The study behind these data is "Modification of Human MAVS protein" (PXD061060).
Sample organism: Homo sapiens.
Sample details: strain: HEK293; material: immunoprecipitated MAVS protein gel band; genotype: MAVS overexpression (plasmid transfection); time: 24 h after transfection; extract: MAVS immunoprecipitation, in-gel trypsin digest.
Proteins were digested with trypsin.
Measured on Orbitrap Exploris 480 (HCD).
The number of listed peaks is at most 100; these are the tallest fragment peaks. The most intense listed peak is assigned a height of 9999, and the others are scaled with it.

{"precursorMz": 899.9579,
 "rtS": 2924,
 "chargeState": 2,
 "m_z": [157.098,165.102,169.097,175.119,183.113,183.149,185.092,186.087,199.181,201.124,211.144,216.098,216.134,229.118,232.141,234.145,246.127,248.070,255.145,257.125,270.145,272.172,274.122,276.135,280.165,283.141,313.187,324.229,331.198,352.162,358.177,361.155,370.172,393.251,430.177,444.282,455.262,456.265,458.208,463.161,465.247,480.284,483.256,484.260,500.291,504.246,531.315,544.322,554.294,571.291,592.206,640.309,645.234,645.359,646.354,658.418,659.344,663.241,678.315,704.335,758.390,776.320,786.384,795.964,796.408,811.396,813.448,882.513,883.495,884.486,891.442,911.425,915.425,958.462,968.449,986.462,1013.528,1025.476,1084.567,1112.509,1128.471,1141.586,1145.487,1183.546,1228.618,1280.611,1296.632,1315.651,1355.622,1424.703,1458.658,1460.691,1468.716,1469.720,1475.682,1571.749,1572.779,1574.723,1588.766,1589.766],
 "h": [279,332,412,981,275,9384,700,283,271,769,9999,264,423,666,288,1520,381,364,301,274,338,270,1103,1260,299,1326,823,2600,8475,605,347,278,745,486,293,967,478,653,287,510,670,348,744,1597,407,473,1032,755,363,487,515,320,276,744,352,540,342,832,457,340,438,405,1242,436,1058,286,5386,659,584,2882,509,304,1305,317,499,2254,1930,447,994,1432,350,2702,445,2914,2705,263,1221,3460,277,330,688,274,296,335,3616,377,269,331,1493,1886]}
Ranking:
1. PIIC(cam)SSGAEAPANSLPSK: confident
Modifications: carbamidomethylation on C4
Formula: C76H127N21O27S
Bond coverage: 14 of 17
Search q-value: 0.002
Specificity: one end was not made by the enzyme
Order taken from the database: P1-I2, P11-A12, S17-K18
Annotated peaks:
  157.098 int(PS-CO)
  169.097 int(AP)
  183.113 int(SL-H2O)
  183.149 a2
  185.092 int(PS)
  186.087 int(AN)
  201.124 int(SL)
  211.144 b2
  216.098 int(SGA)
  216.134 y2-H2O
  234.145 y2
  246.127 int(IC(cam)-CO)
  248.070 int(C(cam)S)
  274.122 int(IC(cam))
  283.141 int(PAN)
  313.187 y3-H2O
  324.229 b3
  331.198 y3
  361.155 int(IC(cam)S)
  370.172 int(PANS)
  444.282 y4
  456.265 a4
  483.256 int(PANSL)
  484.260 b4
  531.315 y5
  571.291 b5
  640.309 b6-H2O
  645.359 y6
  758.390 a8
  786.384 b8
  813.448 y8
  884.486 y9
  891.442 prec-NH3++
  915.425 b9
  958.462 a10
  968.449 b10-H2O
  986.462 b10
  1013.528 y10
  1084.567 y11
  1141.586 y12
  1228.618 y13
  1315.651 y14
  1355.622 b14
  1458.658 y15-NH3
  1468.716 b15
  1469.720 b15 isotope
  1475.682 y15
  1571.749 y16-NH3
  1588.766 y16
  1589.766 y16 isotope